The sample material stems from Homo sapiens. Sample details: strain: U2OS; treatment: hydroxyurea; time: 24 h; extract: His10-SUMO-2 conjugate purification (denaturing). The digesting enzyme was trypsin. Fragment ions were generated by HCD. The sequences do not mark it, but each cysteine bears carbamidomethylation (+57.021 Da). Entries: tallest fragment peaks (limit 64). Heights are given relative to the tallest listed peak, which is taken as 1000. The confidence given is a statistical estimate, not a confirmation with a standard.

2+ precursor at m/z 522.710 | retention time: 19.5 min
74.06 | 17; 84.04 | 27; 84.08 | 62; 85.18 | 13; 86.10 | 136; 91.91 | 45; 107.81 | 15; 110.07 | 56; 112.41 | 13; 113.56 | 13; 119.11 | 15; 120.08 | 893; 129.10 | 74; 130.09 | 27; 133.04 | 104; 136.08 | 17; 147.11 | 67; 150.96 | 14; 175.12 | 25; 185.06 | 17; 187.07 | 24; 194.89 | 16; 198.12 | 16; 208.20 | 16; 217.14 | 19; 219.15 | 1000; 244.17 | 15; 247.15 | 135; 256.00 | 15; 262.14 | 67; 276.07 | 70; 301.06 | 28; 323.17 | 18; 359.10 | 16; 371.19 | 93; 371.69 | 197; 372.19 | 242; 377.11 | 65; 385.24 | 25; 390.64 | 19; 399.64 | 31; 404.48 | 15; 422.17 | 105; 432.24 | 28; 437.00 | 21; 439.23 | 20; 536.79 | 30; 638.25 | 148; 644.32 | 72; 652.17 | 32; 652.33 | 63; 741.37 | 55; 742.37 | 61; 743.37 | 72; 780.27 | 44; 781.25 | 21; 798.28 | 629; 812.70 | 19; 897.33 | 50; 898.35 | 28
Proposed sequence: FVCDTCDK 0.99
Modifications: only the fixed ones; Explained intensity: 68%; Backbone bonds with an ion: 5 of 7; Species: Homo sapiens; Order not shown by the fragments: F1-V2, D4-T5
Fragment ions:
74.06 | 17 "Imm-T"; 84.04 | 27 "?"; 84.08 | 62 "Imm-K-NH3"; 85.18 | 13 "?"; 86.10 | 136 "?"; 91.91 | 45 "?"; 107.81 | 15 "?"; 110.07 | 56 "?"; 112.41 | 13 "?"; 113.56 | 13 "?"; 119.11 | 15 "?"; 120.08 | 893 "Imm-F"; 129.10 | 74 "y1-H2O"; 130.09 | 27 "y1-NH3"; 133.04 | 104 "Imm-C(cam)"; 136.08 | 17 "?"; 147.11 | 67 "y1"; 150.96 | 14 "?"; 175.12 | 25 "?"; 185.06 | 17 "?"; 187.07 | 24 "?"; 194.89 | 16 "?"; 198.12 | 16 "?"; 208.20 | 16 "?"; 217.14 | 19 "?"; 219.15 | 1000 "a2"; 244.17 | 15 "?"; 247.15 | 135 "b2"; 256.00 | 15 "?"; 262.14 | 67 "y2"; 276.07 | 70 "internal CD"; 301.06 | 28 "?"; 323.17 | 18 "?"; 359.10 | 16 "internal CDT-H2O"; 371.19 | 93 "?"; 371.69 | 197 "?"; 372.19 | 242 "?"; 377.11 | 65 "internal CDT"; 385.24 | 25 "?"; 390.64 | 19 "y6-H2O(2+)"; 399.64 | 31 "y6(2+)"; 404.48 | 15 "?"; 422.17 | 105 "y3"; 432.24 | 28 "?"; 437.00 | 21 "?"; 439.23 | 20 "?"; 536.79 | 30 "?"; 638.25 | 148 "y5"; 644.32 | 72 "?"; 652.17 | 32 "?"; 652.33 | 63 "?"; 741.37 | 55 "?"; 742.37 | 61 "?"; 743.37 | 72 "?"; 780.27 | 44 "y6-H2O"; 781.25 | 21 "y6-NH3"; 798.28 | 629 "y6"; 812.70 | 19 "?"; 897.33 | 50 "?"; 898.35 | 28 "?"